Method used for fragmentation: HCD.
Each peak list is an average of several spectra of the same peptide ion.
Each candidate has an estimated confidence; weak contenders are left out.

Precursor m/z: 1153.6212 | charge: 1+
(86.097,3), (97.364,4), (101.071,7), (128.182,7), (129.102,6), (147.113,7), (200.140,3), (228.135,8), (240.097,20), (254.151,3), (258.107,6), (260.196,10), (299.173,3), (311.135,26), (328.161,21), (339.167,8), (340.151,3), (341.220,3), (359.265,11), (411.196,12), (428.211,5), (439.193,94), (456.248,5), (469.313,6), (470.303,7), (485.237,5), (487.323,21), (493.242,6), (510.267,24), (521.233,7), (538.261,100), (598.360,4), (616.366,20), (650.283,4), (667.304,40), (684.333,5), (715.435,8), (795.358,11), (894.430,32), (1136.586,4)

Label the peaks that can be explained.
y1 147.113
y2 260.196
y3 359.265
y4 487.323
y5 616.366
y6 715.435
b2 240.097
b3 311.135
b4 439.193
b5 538.261
b6 667.304
b7 795.358
b8 894.430
y1-H2O 129.102
y4-H2O 469.313
y5-H2O 598.360
b5-NH3 521.233
b6-NH3 650.283
a4 411.196
a5 510.267
p-NH3 1136.586
int QV-CO 200.140
int QV 228.135
int EQ 258.107
int AQV 299.173
int QAQ 328.161
int QVL 341.220
int AQVE 428.211
int VEQV 456.248
int QVEQ 485.237
imm L/I 86.097
imm Q 101.071

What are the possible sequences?
Q(pyro)QAQVEQVLK
Confidence: high, 99%

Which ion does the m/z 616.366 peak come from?
Assignment for m/z 616.366: y5, i.e. the last 5 residues (EQVLK), charge 1+.